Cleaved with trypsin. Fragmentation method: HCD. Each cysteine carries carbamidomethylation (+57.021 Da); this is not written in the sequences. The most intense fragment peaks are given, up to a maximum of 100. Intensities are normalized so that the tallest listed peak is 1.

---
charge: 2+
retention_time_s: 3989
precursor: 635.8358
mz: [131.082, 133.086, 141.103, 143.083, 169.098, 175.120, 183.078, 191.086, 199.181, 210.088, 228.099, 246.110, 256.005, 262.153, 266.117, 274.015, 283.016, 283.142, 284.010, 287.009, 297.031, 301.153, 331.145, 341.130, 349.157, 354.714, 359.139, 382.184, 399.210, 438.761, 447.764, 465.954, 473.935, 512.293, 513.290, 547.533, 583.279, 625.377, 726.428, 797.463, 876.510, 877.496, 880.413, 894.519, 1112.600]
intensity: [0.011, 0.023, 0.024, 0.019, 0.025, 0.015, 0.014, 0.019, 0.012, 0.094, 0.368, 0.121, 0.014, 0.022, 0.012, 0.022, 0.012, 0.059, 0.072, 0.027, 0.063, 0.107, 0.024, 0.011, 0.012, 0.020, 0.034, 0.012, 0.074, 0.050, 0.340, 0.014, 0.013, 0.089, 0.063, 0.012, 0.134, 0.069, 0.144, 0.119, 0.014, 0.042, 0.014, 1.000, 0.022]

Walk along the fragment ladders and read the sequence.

Precursor: m/z 635.8358; charge: 2+; neutral mass: 1269.657 Da.

We read the y series from the C-terminus, starting from water plus a proton (19.018):
y1 175.120: +156.102 = R
y2 262.153: +87.033 = S
y3 399.210: +137.057 = H
y4 512.293: +113.083 = L/I
y5 625.377: +113.084 = L/I
y6 726.428: +101.051 = T
y7 797.463: +71.035 = A
y8 894.519: +97.056 = P
y10 1112.600: +218.081 = a gap that fits A + M(+15.99), or M + S (order open)
Last y ion to whole peptide (MH+): 158.06 = a gap that fits A + S, or G + T (order open)

These singly charged ions give only part of the sequence: [158.06][218.081]PATLLHSR. Read L as L or I.

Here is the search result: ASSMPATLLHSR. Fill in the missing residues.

- AS: calculated 158.069, observed 158.06
- SM: calculated 218.073, observed 218.081
Calculated mass 1269.650 Da; observed 1269.657 Da.

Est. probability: 99%
Peaks accounted for: 131.082 -> a2; 141.103 -> PA-CO internal; 169.098 -> PA internal; 175.120 -> y1; 228.099 -> b3-H2O; 246.110 -> b3; 262.153 -> y2; 354.714 -> y6-H2O²⁺; 359.139 -> b4-H2O; 382.184 -> y3-NH3; 399.210 -> y3; 438.761 -> y8-H2O²⁺; 447.764 -> y8²⁺; 512.293 -> y4; 513.290 -> y9²⁺; 625.377 -> y5; 726.428 -> y6; 797.463 -> y7; 876.510 -> y8-H2O; 877.496 -> y8-NH3; 894.519 -> y8; 1112.600 -> y10